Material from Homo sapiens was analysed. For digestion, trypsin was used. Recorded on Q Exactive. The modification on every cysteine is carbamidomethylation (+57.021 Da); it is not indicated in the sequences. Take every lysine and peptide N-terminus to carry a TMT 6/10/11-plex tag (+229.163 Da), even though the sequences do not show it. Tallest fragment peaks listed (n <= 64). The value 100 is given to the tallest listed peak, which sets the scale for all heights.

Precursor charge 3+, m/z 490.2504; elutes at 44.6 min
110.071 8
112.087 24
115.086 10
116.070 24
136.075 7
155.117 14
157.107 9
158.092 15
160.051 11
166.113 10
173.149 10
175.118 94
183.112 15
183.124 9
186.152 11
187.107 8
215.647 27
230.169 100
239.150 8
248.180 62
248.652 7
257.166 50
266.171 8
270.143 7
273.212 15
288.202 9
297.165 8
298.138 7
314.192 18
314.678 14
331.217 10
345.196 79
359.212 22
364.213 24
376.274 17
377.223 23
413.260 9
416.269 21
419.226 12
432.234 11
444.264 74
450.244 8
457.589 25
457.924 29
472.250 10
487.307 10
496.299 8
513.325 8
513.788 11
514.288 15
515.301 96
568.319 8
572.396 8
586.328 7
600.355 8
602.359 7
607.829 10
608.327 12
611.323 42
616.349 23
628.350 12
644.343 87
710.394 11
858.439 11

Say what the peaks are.
175.118 [y1 +R], 331.217 [y2 +R], 166.113 [y2++], 215.647 [y3++ +V], 345.196 [b1 +D], 444.264 [b2 +V], 515.301 [b3 +A], 644.343 [b4 +E], 858.439 [b6 +VD], 157.107 [y1-H2O], 158.092 [y1-NH3], 314.192 [y2-NH3], 413.260 [y3-NH3], 513.325 [y4-H3PO4], 257.166 [y4-H3PO4++], 628.350 [y5-H3PO4], 314.678 [y5-H3PO4++], 364.213 [y6-H3PO4++], 513.788 [y9-H3PO4++], 416.269 [a2], 487.307 [a3], 616.349 [a4], 457.589 [p-H3PO4+++], 112.087 [R-NH3 immonium], 230.169 [cleaved tag], 457.924 [p-H3PO4+++ 13C]

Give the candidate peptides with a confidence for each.
#1 DVAEVDT[+79.9663]VRR (prob. 0.99)

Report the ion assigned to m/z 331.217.
m/z 331.217 = y2; the last 2 residues (RR), charge 1+.

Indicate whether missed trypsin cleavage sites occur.
Missed cleavages: 1; C-terminal to R9.